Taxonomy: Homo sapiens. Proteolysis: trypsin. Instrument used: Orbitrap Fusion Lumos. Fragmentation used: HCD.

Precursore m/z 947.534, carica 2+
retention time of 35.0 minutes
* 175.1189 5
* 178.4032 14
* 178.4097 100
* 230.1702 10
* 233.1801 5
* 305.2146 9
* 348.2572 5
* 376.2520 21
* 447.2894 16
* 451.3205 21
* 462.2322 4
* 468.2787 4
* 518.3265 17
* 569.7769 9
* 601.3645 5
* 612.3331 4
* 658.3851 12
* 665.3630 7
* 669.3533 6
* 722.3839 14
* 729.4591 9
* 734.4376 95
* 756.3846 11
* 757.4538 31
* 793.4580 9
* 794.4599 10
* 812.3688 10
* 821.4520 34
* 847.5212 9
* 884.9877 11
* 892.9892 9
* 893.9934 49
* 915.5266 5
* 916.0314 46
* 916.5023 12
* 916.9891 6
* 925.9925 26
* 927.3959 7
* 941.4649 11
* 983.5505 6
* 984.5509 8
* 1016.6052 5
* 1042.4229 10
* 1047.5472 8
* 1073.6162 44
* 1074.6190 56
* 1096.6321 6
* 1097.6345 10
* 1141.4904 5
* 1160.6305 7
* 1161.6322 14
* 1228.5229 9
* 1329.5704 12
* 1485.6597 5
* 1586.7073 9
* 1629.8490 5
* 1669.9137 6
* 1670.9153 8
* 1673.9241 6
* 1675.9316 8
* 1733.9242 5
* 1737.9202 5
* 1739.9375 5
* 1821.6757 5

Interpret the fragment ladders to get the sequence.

Converting the precursor at m/z 947.534 (2+) to neutral mass gives 1893.053 Da.

y ladder from the C-terminus, baseline water + proton = 19.018:
y1 451.3205: +432.3027 = K(+304.21)
y? 734.4376: +283.1171 = a gap that could be P + W
y? 847.5212: +113.0836 = L/I
y? 1073.6162: +226.0950 = a gap that could be E + P
Gap between the last y ion and the whole peptide (MH+): 820.44 = a gap that this step does not resolve

b series, N-terminal end first, starting from the mass of a proton (1.007):
b1 376.2520: +375.2447 = A with the terminal +304.21
b2 447.2894: +71.0374 = A
b3 518.3265: +71.0371 = A
b4 665.3630: +147.0365 = M(+15.99)
b5 722.3839: +57.0209 = G
b6 821.4520: +99.0681 = V
b8 1047.5472: +226.0952 = a gap that could be E + P
b9 1160.6305: +113.0833 = L/I

Reading, N- to C-terminus: [TMTpro]-AAAM[Oxidation]GV[226.0952 Da]L[283.1171 Da]K[TMTpro] (unresolved stretches are given as masses). Read L as L or I.

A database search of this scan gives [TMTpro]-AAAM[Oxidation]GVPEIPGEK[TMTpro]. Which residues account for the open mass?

PE weighs 226.095, for the gap of 226.0952.
PGE weighs 283.117, for the gap of 283.1171.
The peptide's calculated mass is 1893.053 Da.

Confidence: high
Fragment annotation: 451.3205 y1, 734.4376 y4, 847.5212 y5, 1073.6162 y7, 376.2520 b1, 447.2894 b2, 518.3265 b3, 665.3630 b4, 722.3839 b5, 821.4520 b6, 1047.5472 b8, 1160.6305 b9, 601.3645 b4-CH4SO, 658.3851 b5-CH4SO, 757.4538 b6-CH4SO, 983.5505 b8-CH4SO, 1096.6321 b9-CH4SO, 348.2572 a1, 793.4580 a6, 305.2146 intact tag, 984.5509 b8-CH4SO iso1, 1074.6190 y7 iso1